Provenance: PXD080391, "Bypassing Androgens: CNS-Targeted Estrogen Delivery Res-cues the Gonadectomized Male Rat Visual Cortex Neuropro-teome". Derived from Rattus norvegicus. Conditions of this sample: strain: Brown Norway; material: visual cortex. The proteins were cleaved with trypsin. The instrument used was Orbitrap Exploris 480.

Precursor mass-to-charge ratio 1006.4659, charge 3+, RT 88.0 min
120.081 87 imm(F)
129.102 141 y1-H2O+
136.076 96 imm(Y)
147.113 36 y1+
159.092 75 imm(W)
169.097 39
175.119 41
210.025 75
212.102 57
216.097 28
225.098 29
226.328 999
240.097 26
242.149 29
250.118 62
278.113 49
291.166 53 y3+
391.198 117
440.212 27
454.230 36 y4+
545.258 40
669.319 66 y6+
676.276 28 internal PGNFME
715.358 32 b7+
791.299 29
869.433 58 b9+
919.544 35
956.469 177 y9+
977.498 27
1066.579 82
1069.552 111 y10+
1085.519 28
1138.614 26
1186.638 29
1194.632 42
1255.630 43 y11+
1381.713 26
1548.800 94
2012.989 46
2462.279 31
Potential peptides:
* GLKEGETPGNFMEDEQWLSSISQYSGK (high)
Molecular formula: C131H197N33O47S | Theoretical neutral mass: 3016.3760 Da | Precursor error: -0.1 ppm | Explained intensity: 33% | Bond coverage: 9 of 26 | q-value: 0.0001 | Organism: Rattus norvegicus